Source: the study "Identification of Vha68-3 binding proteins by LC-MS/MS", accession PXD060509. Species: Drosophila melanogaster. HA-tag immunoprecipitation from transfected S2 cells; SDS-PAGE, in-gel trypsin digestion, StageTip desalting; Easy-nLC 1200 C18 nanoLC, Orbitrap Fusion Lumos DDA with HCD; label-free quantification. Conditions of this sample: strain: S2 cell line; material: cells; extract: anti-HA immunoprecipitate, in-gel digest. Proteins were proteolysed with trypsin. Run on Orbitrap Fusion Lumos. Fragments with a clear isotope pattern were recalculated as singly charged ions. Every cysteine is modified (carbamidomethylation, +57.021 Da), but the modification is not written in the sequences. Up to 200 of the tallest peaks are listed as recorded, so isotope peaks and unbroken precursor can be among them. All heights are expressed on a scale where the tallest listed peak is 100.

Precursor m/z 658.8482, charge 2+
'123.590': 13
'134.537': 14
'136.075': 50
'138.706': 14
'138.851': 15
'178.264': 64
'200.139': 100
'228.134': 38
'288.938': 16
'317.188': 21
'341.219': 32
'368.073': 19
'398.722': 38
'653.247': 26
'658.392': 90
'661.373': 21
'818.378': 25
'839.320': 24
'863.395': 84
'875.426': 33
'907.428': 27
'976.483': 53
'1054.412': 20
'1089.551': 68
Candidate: NILLCEDNVVK, probability 90%
Modifications: only the fixed ones; Molecular formula: C56H97N15O19S; Mass error: +1.0 ppm; Measured neutral mass: 1315.682 Da; Order not fixed by the main ion series: N1-I2, C5-K11
Fragment assignments: a2+ 200.139; y7+ 863.395; y9+ 1089.551; y8+ 976.483; b2+ 228.134; b3+ 341.219